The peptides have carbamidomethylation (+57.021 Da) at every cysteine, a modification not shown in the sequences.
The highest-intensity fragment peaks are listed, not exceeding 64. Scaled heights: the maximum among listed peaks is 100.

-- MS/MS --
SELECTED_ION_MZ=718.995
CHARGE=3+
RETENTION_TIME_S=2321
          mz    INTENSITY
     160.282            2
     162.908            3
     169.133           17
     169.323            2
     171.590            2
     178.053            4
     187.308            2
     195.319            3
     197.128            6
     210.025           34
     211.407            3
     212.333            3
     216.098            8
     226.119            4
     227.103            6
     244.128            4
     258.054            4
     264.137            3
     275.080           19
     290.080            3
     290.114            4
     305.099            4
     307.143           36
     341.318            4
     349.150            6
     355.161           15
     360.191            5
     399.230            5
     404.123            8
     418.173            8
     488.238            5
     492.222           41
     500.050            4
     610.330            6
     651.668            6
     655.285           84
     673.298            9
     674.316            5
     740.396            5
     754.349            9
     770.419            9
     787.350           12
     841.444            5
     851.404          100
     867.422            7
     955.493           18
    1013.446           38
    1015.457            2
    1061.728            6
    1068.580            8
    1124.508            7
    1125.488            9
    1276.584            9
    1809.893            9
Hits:
1) NCEIRNPEQYPVYGQCK (99%)
Modified residues: only the fixed ones
Backbone bonds with an ion: 9 of 16
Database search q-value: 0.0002
Stretches of unproven order: N1-C2, I4-N6, P7-E8, Q9-Y10, G14-Q15, C16-K17
Identified fragments: int PV-CO = 169.133, int PV = 197.128, int PE = 227.103, b2-NH3 = 258.054, b2 = 275.080, int CE = 290.080, y2-NH3 = 290.114, y2 = 307.143, int YGQ = 349.150, int PEQ = 355.161, int YPV = 360.191, b3 = 404.123, y3-NH3 = 418.173, y4 = 492.222, y5 = 655.285, y6 = 754.349, b6 = 787.350, y7 = 851.404, y14-H2O++ = 867.422, b8 = 1013.446

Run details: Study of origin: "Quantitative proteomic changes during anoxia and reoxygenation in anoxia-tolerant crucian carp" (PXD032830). The sample: organism: Carassius carassius. Cleavage enzyme: trypsin. The mass spectrometer used for acquisition was Q Exactive.